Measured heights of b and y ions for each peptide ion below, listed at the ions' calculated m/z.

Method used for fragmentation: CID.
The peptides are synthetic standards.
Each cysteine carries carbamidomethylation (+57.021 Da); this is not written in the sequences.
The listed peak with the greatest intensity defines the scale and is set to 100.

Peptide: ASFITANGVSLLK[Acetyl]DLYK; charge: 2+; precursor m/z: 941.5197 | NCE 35
306.145 2 b3
310.176 7 y2
419.229 7 b4
423.260 7 y3
520.277 7 b5
538.287 35 y4
591.314 8 b6
646.366 2 y11^2
672.880 2 b13^2
705.357 7 b7
708.393 50 y5
730.393 3 b14^2
732.409 5 y13^2
762.378 6 b8
786.935 2 b15^2
788.951 4 y14^2
821.477 43 y6
861.446 19 b9
862.485 19 y15^2
868.467 2 b16^2
906.001 2 y16^2
934.561 16 y7
1021.593 100 y8
1061.563 6 b11
1120.661 13 y9
1174.647 12 b12
1177.683 39 y10
1291.726 39 y11
1344.752 12 b13
1362.763 22 y12
1459.779 5 b14
1463.810 23 y13
1572.863 5 b15
1576.895 1 y14
1735.927 3 b16

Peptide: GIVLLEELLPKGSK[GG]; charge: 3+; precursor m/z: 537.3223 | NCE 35
171.113 4 b2
261.156 1 y1
270.181 13 b3
315.682 28 y5^2
372.224 61 y6^2
383.265 8 b4
405.209 1 y3
428.766 1 y7^2
493.287 4 y8^2
496.349 11 b5
557.809 25 y9^2
614.351 56 y10^2
625.392 3 b6
630.357 19 y5
631.890 5 b12^2
670.893 68 y11^2
720.427 100 y12^2
743.441 2 y6
754.435 2 b7
867.519 19 b8
980.603 7 b9

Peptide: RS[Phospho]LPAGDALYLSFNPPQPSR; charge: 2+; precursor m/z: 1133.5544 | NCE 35
324.107 3 b2
359.204 6 y3
437.191 2 b3
584.315 4 y5
605.281 3 b5
653.333 1 y11^2
662.302 6 b6
681.368 100 y6
709.875 1 y12^2
777.329 45 b7
795.411 16 y7
841.901 1 b15^2
848.366 5 b8
866.936 2 y16^2
890.427 2 b16^2
915.463 2 y17^2
942.479 15 y8
961.450 12 b9
1002.983 3 b18^2
1029.511 25 y9
1046.499 3 b19^2
1055.504 5 y19^2
1124.514 3 b10
1142.595 16 y10
1237.598 15 b11
1305.659 16 y11
1324.630 2 b12
1418.743 9 y12
1471.698 14 b13
1489.780 98 y13
1585.741 49 b14
1604.807 3 y14
1661.828 7 y15
1682.794 2 b15
1732.865 2 y16
1829.918 36 y17
1907.905 8 b17
1943.002 10 y18

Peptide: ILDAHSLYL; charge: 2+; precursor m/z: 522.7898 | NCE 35
227.175 21 b2
295.165 48 y2
342.202 5 b3
409.706 1 y7^2
457.243 60 b8^2
466.248 4 y8^2
495.281 7 y4
550.298 6 b5
632.340 2 y5
637.330 3 b6
703.377 4 y6
750.414 62 b7
818.404 77 y7
913.478 100 b8
931.488 10 y8

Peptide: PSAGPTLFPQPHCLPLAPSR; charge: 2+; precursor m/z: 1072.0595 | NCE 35
313.151 1 b4
359.204 9 y3
410.203 1 b5
430.241 4 y4
511.251 3 b6
543.325 2 y5
574.306 4 y10^2
615.817 4 b12^2
624.335 9 b7
638.335 5 y11^2
640.378 23 y6
686.861 3 y12^2
752.374 6 b14^2
753.462 17 y7
771.404 10 b8
800.901 1 b15^2
816.938 4 y14^2
857.443 3 b16^2
867.461 5 y15^2
868.456 4 b9
892.961 2 b17^2
913.492 8 y8
915.988 8 y16^2
941.488 12 b18^2
944.499 18 y17^2
980.017 11 y18^2
985.004 4 b19^2
996.515 16 b10
1023.533 4 y19^2
1050.551 10 y9
1147.604 29 y10
1230.627 5 b12
1275.663 4 y11
1372.715 100 y12
1390.657 6 b13
1503.741 16 b14
1519.784 35 y13
1632.868 5 y14
1713.878 1 b16
1784.915 12 b17

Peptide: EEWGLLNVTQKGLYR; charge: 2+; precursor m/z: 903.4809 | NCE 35
338.182 7 y2
445.172 2 b3
451.266 7 y3
502.193 7 b4
508.288 39 y4
539.804 4 y9^2
596.346 9 y10^2
615.277 9 b5
636.383 26 y5
652.888 7 y11^2
681.399 28 y12^2
728.361 7 b6
764.441 19 y6
774.438 100 y13^2
838.960 9 y14^2
842.404 4 b7
865.489 74 y7
941.473 7 b8
964.557 33 y8
1042.520 4 b9
1078.600 83 y9
1170.579 4 b10
1191.684 54 y10
1298.674 2 b11
1304.769 7 y11
1355.695 2 b12
1361.790 13 y12
1468.779 6 b13
1631.843 4 b14

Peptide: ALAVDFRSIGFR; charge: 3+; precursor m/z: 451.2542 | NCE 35
185.128 10 b2
256.166 3 b3
355.234 2 b4
379.209 2 y3
387.219 1 b7^2
441.751 7 y7^2
470.261 2 b5
499.264 8 y8^2
548.799 14 y9^2
584.317 100 y10^2
640.859 1 y11^2

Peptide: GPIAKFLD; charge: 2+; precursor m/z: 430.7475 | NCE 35
134.045 10 y1
155.081 22 b2
247.129 5 y2
268.166 22 b3
339.203 12 b4
353.710 13 y6^2
364.229 11 b7^2
394.197 4 y3
402.237 22 y7^2
467.298 5 b5
522.292 26 y4
593.329 100 y5
614.366 7 b6
706.413 41 y6
727.450 46 b7